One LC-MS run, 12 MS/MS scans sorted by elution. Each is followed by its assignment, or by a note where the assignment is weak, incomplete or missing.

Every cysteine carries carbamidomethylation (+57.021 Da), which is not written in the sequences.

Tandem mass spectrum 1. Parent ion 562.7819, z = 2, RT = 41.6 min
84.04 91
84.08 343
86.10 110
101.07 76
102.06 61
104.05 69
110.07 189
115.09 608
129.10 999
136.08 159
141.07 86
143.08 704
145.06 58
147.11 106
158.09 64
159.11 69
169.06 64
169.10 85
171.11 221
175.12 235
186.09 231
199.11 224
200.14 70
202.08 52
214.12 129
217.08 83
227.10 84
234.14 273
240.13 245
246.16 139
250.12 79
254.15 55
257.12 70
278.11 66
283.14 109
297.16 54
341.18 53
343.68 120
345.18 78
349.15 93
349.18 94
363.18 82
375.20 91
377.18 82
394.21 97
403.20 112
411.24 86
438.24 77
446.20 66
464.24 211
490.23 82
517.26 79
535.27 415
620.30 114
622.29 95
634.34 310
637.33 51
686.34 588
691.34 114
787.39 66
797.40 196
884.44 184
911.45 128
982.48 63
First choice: AAANYVATESK, 0.99
Peaks accounted for:
147.11 → y1
234.14 → y2
363.18 → y3
464.24 → y4
535.27 → y5
634.34 → y6
797.40 → y7
911.45 → y8
982.48 → y9
143.08 → b2
214.12 → b3
129.10 → y1-H2O
345.18 → y3-H2O
517.26 → y5-H2O
115.09 → a2
257.12 → AAN internal
349.15 → ANY internal
377.18 → NYV internal
84.04 → immonium E-H2O
84.08 → immonium K-NH3
102.06 → immonium E
136.08 → immonium Y

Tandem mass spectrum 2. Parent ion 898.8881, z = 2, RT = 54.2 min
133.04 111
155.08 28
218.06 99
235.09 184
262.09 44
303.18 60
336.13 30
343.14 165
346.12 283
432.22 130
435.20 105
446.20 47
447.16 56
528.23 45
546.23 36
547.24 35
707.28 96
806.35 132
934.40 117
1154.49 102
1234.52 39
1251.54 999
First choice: VTCGQPGYQVCDEGAR, 0.99
Peaks accounted for:
303.18 → y3
432.22 → y4
547.24 → y5
707.28 → y6
806.35 → y7
934.40 → y8
1154.49 → y10
1251.54 → y11
546.23 → b5
1234.52 → y11-NH3
343.14 → b3-H2O
528.23 → b5-H2O
155.08 → PG internal
218.06 → CG internal
262.09 → TC internal
346.12 → CGQ internal
446.20 → QPGY internal
447.16 → TCGQ internal
133.04 → immonium C(cam)

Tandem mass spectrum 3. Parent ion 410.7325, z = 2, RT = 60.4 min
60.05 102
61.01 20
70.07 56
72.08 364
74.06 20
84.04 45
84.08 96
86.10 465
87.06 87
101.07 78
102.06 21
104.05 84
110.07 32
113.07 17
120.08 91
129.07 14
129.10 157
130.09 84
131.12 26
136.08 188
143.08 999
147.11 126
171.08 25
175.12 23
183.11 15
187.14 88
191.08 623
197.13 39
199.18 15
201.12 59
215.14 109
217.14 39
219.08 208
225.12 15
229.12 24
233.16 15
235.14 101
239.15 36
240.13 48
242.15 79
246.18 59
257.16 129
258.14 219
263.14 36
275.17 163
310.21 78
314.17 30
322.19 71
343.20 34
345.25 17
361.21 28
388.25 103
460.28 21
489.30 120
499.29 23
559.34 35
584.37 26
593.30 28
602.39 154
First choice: SMLTIQK, 0.99
Source protein: glycine--tRNA ligase (LOC100810476, I1KZJ9)
Peaks accounted for:
147.11 → y1
275.17 → y2
388.25 → y3
489.30 → y4
602.39 → y5
219.08 → b2
129.10 → y1-H2O
130.09 → y1-NH3
257.16 → y2-H2O
258.14 → y2-NH3
584.37 → y5-H2O
60.05 → a1
191.08 → a2
187.14 → LT-CO internal
197.13 → LT-H2O internal
215.14 → LT internal
242.15 → IQ internal
343.20 → TIQ internal
74.06 → immonium T
84.04 → immonium Q-NH3
84.08 → immonium K-NH3
86.10 → immonium L/I
101.07 → immonium Q
104.05 → immonium M

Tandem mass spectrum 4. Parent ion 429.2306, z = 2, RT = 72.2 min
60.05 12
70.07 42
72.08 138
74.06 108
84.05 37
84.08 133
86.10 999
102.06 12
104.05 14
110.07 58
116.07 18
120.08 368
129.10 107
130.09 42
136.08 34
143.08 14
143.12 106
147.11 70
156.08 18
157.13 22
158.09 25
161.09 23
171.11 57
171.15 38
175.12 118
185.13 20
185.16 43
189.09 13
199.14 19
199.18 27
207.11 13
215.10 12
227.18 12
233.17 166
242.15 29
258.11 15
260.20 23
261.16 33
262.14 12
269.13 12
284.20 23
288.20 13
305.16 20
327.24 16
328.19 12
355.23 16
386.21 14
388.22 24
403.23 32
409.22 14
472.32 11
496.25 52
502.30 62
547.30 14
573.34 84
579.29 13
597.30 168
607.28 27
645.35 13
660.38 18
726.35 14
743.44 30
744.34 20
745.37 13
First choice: LFTSSFR, 0.95
Peaks accounted for:
175.12 → y1
409.22 → y3
496.25 → y4
597.30 → y5
261.16 → b2
158.09 → y1-NH3
305.16 → y2-NH3
579.29 → y5-H2O
726.35 → y6-H2O
233.17 → a2
161.09 → TS-CO internal
189.09 → TS internal
60.05 → immonium S
74.06 → immonium T
86.10 → immonium L/I
120.08 → immonium F

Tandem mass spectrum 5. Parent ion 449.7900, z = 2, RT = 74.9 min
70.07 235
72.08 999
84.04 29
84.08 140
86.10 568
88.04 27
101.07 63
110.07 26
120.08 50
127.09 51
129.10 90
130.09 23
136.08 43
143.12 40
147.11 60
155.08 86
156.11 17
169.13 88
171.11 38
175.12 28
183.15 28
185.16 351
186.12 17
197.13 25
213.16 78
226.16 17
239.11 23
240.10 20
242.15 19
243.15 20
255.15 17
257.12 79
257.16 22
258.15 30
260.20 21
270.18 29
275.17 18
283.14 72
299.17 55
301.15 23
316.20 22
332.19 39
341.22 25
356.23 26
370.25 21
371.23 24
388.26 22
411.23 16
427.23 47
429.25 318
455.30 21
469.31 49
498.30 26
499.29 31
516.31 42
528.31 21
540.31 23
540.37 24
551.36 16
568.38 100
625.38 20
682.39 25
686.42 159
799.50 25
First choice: VLGIQQIK, 0.98
Peaks accounted for:
147.11 → y1
260.20 → y2
388.26 → y3
516.31 → y4
686.42 → y6
799.50 → y7
213.16 → b2
270.18 → b3
129.10 → y1-H2O
130.09 → y1-NH3
370.25 → y3-H2O
371.23 → y3-NH3
498.30 → y4-H2O
499.29 → y4-NH3
185.16 → a2
143.12 → LG-CO internal
171.11 → LG internal
242.15 → IQ internal
257.12 → QQ internal
299.17 → GIQ internal
427.23 → GIQQ internal
72.08 → immonium V
84.04 → immonium Q-NH3
84.08 → immonium K-NH3
86.10 → immonium L/I
101.07 → immonium Q

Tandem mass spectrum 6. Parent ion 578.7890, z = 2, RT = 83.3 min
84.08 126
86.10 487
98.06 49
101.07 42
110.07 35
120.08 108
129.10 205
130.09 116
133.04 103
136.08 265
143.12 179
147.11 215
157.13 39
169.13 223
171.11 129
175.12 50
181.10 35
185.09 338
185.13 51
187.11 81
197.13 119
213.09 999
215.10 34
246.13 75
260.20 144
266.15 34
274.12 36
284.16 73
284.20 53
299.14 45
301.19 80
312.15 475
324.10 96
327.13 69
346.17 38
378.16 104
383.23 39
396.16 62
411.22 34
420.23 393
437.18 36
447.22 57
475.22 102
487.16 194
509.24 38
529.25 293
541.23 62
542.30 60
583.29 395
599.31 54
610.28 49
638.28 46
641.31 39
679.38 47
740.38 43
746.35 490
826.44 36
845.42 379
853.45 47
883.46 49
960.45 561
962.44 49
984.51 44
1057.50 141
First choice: VPDVYYCLK, 0.99
Peaks accounted for:
147.11 → y1
260.20 → y2
420.23 → y3
583.29 → y4
746.35 → y5
845.42 → y6
960.45 → y7
1057.50 → y8
529.25 → y8++
197.13 → b2
312.15 → b3
411.22 → b4
129.10 → y1-H2O
130.09 → y1-NH3
169.13 → a2
284.16 → a3
383.23 → a4
185.09 → PD-CO internal
187.11 → DV-CO internal
213.09 → PD internal
215.10 → DV internal
246.13 → CL-CO internal
274.12 → CL internal
299.14 → YY-CO internal
324.10 → YC internal
327.13 → YY internal
378.16 → DVY internal
437.18 → YCL internal
475.22 → PDVY internal
487.16 → YYC internal
541.23 → DVYY internal
638.28 → PDVYY internal
84.08 → immonium K-NH3
86.10 → immonium L/I
133.04 → immonium C(cam)
136.08 → immonium Y

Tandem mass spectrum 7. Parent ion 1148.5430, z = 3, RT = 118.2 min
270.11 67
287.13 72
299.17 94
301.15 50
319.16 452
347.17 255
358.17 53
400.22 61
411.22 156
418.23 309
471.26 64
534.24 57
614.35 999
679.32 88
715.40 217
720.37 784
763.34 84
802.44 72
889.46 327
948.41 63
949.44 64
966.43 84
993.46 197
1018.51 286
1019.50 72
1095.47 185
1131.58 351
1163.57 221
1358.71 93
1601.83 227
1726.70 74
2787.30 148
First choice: QAFFGQTDAEGGFDSNAVATANILESSTPVVDGK, 0.90
Peaks accounted for:
319.16 → y3
418.23 → y4
614.35 → y6
715.40 → y7
802.44 → y8
889.46 → y9
1018.51 → y10
1131.58 → y11
1358.71 → y13
1601.83 → y16
347.17 → b3
679.32 → b6
966.43 → b9
1095.47 → b10
301.15 → y3-H2O
400.22 → y4-H2O
299.17 → y6-NH3++
534.24 → b5-NH3
763.34 → b7-NH3
948.41 → b9-H2O
1726.70 → b17-NH3
287.13 → GQT internal
358.17 → ATAN internal
411.22 → PVVD internal

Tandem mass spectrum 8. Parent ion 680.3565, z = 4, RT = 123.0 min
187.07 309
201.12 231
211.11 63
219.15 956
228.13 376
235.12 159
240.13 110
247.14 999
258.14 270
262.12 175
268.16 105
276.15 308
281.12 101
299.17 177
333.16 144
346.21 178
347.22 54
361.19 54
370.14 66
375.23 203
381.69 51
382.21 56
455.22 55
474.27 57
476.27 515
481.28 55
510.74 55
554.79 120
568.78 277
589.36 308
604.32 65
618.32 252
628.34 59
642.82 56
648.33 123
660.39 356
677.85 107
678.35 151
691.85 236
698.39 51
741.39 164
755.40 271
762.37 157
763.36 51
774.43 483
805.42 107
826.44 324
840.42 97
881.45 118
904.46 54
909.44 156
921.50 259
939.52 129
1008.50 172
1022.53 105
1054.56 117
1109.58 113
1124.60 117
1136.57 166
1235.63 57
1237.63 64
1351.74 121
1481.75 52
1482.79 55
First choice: VFVQPHYLHNFVQSTFNALTVEK, 0.98
Peaks accounted for:
276.15 → y2
375.23 → y3
476.27 → y4
589.36 → y5
660.39 → y6
774.43 → y7
921.50 → y8
1109.58 → y10
1237.63 → y11
247.14 → b2
346.21 → b3
474.27 → b4
1235.63 → b10
618.32 → b10++
691.85 → b11++
741.39 → b12++
805.42 → b13++
258.14 → y2-H2O
840.42 → b14-NH3++
219.15 → a2
201.12 → TV internal
228.13 → VQ internal
235.12 → PH internal
262.12 → NF internal
299.17 → NAL internal
333.16 → FNA internal
361.19 → NFV internal

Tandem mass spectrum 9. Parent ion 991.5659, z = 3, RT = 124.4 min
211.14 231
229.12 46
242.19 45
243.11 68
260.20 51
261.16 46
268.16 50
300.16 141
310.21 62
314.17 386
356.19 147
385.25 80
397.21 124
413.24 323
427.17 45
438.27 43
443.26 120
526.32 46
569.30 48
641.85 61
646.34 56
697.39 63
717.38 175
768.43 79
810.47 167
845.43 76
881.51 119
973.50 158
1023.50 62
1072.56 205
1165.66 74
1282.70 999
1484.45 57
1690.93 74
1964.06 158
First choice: IAEVIGNALKPGIETALPIVQQAGEEALK, 0.90
Source protein: Extracellular Ca2+ sensing receptor (cas, B0FPA3)
Peaks accounted for:
260.20 → y2
646.34 → y6
717.38 → y7
845.43 → y8
973.50 → y9
1072.56 → y10
1282.70 → y12
641.85 → y12++
1964.06 → y19
314.17 → b3
413.24 → b4
526.32 → b5
697.39 → b7
768.43 → b8
881.51 → b9
242.19 → y2-H2O
385.25 → a4
211.14 → LP internal
229.12 → EV internal
243.11 → GNA internal
268.16 → PGI internal
300.16 → AEV internal
310.21 → PIV internal
356.19 → VQQ internal
397.21 → PGIE internal
438.27 → PIVQ internal

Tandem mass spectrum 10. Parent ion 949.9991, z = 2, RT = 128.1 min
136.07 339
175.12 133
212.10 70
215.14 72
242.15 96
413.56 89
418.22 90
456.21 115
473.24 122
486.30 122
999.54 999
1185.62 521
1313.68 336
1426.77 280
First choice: TGSNLLQWPVAEVESLR, 0.60; alternatively TGSNLIQWPVAEVESLR, 0.30
Peaks accounted for, taking the likeliest candidate:
175.12 → y1
999.54 → y9
1185.62 → y10
1313.68 → y11
1426.77 → y12
473.24 → b5
456.21 → b5-NH3
242.15 → LQ internal

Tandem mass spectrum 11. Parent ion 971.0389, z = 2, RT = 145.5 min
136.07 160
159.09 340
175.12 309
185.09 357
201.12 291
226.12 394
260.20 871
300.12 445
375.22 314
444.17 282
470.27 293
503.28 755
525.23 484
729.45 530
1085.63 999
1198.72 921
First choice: ISPSDGSVLGWILLQDLK, 0.90
Source protein: Glutamine cyclotransferase (LOC100812294, K7LDM2)
Peaks accounted for:
260.20 → y2
375.22 → y3
503.28 → y4
729.45 → y6
1085.63 → y9
1198.72 → y10
201.12 → b2
185.09 → SP internal
300.12 → PSD internal
444.17 → PSDGS internal
470.27 → LGWI internal
159.09 → immonium W

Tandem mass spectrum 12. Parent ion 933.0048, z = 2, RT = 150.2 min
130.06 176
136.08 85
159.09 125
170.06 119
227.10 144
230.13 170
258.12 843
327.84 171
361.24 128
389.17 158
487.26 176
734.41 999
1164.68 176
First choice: WAMLGAAGIFIPEFLTK, 0.90
Peaks accounted for:
361.24 → y3
734.41 → y6
1164.68 → y10
258.12 → b2
389.17 → b3
230.13 → a2
227.10 → PE internal
487.26 → FIPE internal
159.09 → immonium W

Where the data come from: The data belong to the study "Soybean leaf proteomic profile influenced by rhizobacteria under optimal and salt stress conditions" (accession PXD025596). organism=Glycine max. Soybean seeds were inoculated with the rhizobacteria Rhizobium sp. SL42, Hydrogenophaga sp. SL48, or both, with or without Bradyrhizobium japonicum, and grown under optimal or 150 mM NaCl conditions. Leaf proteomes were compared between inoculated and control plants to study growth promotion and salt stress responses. Leaf protein extracted with a plant total protein kit after methanol/acetone washes, tryptic digestion, shotgun LC-MS/MS on Orbitrap, Mascot search against soybean RefSeq. Peptides were generated by digestion with trypsin. The experiment used Q Exactive HF as its mass spectrometer.